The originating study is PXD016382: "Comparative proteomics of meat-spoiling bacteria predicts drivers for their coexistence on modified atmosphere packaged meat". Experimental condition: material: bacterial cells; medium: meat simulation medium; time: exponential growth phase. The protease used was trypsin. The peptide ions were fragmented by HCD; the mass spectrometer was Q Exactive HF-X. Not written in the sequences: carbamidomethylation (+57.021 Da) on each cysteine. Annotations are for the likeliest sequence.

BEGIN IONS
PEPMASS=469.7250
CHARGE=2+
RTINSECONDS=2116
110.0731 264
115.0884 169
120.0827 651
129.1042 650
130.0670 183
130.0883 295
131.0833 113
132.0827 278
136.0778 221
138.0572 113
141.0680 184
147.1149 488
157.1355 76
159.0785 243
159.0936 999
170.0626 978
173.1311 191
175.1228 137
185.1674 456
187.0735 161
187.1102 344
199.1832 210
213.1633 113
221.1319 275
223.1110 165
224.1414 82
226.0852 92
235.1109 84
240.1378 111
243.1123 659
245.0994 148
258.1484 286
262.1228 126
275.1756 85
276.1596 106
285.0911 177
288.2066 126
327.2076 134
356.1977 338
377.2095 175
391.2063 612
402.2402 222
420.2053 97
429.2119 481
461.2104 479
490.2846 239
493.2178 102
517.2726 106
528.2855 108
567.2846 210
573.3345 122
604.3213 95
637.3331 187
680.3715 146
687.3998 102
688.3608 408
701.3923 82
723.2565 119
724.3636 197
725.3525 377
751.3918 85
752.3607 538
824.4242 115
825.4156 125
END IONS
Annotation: 129.1042 y1-H2O; 130.0883 y1-NH3; 147.1149 y1; 159.0936 immonium W; 258.1484 y2-H2O; 276.1596 y2; 377.2095 y3; 461.2104 prec-NH3²⁺; 573.3345 y5-CH4SO; 637.3331 y5; 688.3608 y6-CH4SO; 752.3607 y6
Proposed peptide: WDM(ox)LTEK
Confidence in the match: almost certain, 99%
Lower-ranked matches: -
Modifications: oxidation on M3; Formula: C41H63N9O14S; Theoretical neutral mass: 937.4215 Da; Precursor mass error: +14.8 ppm; Backbone bonds with an ion: 5 of 6; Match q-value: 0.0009; Precursor neutral mass: 937.435 Da; Order taken from the database: M3-L4